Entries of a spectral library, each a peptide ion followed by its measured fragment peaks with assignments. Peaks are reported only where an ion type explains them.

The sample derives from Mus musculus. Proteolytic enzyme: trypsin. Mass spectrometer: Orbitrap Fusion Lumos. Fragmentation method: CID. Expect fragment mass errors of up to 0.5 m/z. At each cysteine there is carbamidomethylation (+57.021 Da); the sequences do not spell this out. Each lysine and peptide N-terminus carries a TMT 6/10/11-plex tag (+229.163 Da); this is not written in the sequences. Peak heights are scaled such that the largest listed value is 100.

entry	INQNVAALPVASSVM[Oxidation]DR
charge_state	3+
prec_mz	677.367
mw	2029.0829
Ion m/z,Relative intensity,Annotation
1054.63,23,b8 isotope
1053.70,37,b8
977.52,67,y9
941.60,15,b7 isotope
940.54,26,b7
798.65,11,b5
781.37,11,y7
711.31,8,y6 isotope
710.31,26,y6
699.55,10,b4
666.36,14,y13^2+
623.47,13,y5
545.90,15,y10^2+
536.31,14,y4
527.58,51,b8^2+
489.47,58,y9^2+
470.94,100,b7^2+
435.46,75,b6^2+
Confidence: confident